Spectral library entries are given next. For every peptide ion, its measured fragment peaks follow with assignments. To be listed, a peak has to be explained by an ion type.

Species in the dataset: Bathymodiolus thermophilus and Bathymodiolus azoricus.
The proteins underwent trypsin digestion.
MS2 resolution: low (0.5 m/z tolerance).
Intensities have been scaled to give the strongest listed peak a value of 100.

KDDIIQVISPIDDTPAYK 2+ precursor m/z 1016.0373
[472.36,6] "b4"
[478.39,21] "y4"
[579.30,24] "y5"
[580.38,6] "y5 iso1"
[585.42,16] "b5"
[694.42,18] "y6"
[713.44,13] "b6"
[784.49,6] "a7"
[794.63,6] "b7-H2O"
[795.50,8] "b7-NH3"
[809.40,11] "y7"
[810.42,6] "y7 iso1"
[812.54,25] "b7"
[813.56,16] "b7 iso1"
[925.56,81] "b8"
[926.54,34] "b8 iso1"
[994.52,22] "b9-H2O"
[1001.48,12] "y9-H2O"
[1007.12,15] "precursor-H2O^2"
[1106.54,100] "y10"
[1107.51,67] "y10 iso1"
[1219.62,54] "y11"
[1220.63,37] "y11 iso1"
[1222.81,11] "b11"
[1318.74,33] "y12"
[1337.83,17] "b12"
[1338.67,11] "b12 iso1"
[1428.83,7] "y13-H2O"
[1429.72,22] "y13-NH3"
[1430.79,14] "y13-NH3 iso1"
[1446.84,20] "y13"
[1447.82,17] "y13 iso1"
[1452.75,16] "b13"
[1553.85,13] "b14"
[1554.87,8] "b14 iso1"
[1559.88,17] "y14"
[1560.87,15] "y14 iso1"
Certainty: secure, 99%

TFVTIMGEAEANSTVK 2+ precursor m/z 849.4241
[431.27,9] "b4-H2O"
[434.27,13] "y4"
[531.19,6] "y5-NH3"
[544.28,33] "b5-H2O"
[548.27,19] "y5"
[562.31,12] "b5"
[602.37,6] "y6-NH3"
[619.35,32] "y6"
[620.41,9] "y6 iso1"
[675.43,31] "b6-H2O"
[676.35,9] "b6-H2O iso1"
[693.37,17] "b6"
[725.33,5] "y14^2"
[732.39,12] "b7-H2O"
[733.47,6] "b7-H2O iso1"
[748.41,42] "y7"
[749.49,9] "y7 iso1"
[802.54,5] "y8-NH3"
[819.44,42] "y8"
[820.43,14] "y8 iso1"
[861.38,15] "b8-H2O"
[879.48,11] "b8"
[932.40,14] "b9-H2O"
[948.49,21] "y9"
[949.50,9] "y9 iso1"
[950.49,10] "b9"
[987.50,5] "y10-H2O"
[1005.46,100] "y10"
[1006.45,47] "y10 iso1"
[1061.41,7] "b10-H2O"
[1079.52,15] "b10"
[1080.58,9] "b10 iso1"
[1132.52,6] "b11-H2O"
[1136.52,79] "y11"
[1137.48,27] "y11 iso1"
[1150.50,17] "b11"
[1151.43,11] "b11 iso1"
[1249.53,7] "y12"
[1250.57,5] "y12 iso1"
[1264.64,8] "b12"
[1265.71,6] "b12 iso1"
[1350.62,12] "y13"
[1351.67,15] "b13"
[1352.61,7] "b13 iso1"
[1434.67,5] "b14-H2O"
Certainty: secure, 99%

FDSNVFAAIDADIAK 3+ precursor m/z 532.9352
[373.45,26] "y7^2"
[391.33,27] "b7^2"
[408.95,15] "y8^2"
[426.94,40] "b8^2"
[444.35,14] "y9^2"
[446.41,15] "y4"
[474.31,6] "b9-H2O^2"
[483.43,59] "b9^2"
[517.52,30] "y5"
[546.34,5] "b5-NH3"
[563.32,26] "b5"
[564.38,11] "b5 iso1"
[576.52,6] "b11^2"
[632.40,100] "y6"
[633.43,40] "y6 iso1"
[690.39,6] "b13^2"
[710.40,16] "b6"
[711.58,6] "b6 iso1"
[725.86,13] "b14^2 or y14^2"
[745.47,57] "y7"
[746.53,18] "y7 iso1"
[781.40,33] "b7"
[782.36,16] "b7 iso1"
[816.62,28] "y8"
[817.58,9] "y8 iso1"
[852.47,52] "b8"
[853.57,18] "b8 iso1"
[887.68,9] "y9"
Certainty: secure, 99%

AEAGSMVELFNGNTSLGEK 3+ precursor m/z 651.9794
[333.28,17] "y3"
[446.38,18] "y4"
[460.56,20] "y9^2"
[518.36,32] "b10^2"
[533.52,31] "y5"
[590.61,34] "y11^2"
[604.15,22] "b12^2"
[634.53,62] "y6"
[635.44,26] "y6 iso1"
[704.65,26] "y13^2"
[748.46,20] "y7"
[770.07,100] "y14^2"
[775.46,55] "b8"
[805.53,20] "y8"
[877.61,55] "y17^2"
[888.56,94] "b9"
[904.63,17] "b18^2"
[919.56,32] "y9"
[1035.53,26] "b10"
[1049.64,27] "y10-NH3"
[1066.62,21] "y10"
Certainty: secure, 99%

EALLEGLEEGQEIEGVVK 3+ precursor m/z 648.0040
[246.23,22] "y2"
[314.29,13] "b3"
[402.32,34] "y4"
[409.29,15] "b4-H2O"
[427.31,15] "b4"
[531.38,54] "y5"
[532.52,18] "y5 iso1"
[538.28,33] "b5-H2O"
[544.56,17] "y10^2"
[556.37,19] "b5"
[694.16,100] "y13^2"
[706.53,36] "b13^2"
[758.60,58] "y14^2"
[773.53,50] "y7"
[799.66,35] "b15^2"
[815.17,17] "y15^2"
[849.14,57] "b16^2"
[855.47,44] "b8"
[856.40,24] "b8 iso1"
[984.59,19] "b9"
Certainty: secure, 99%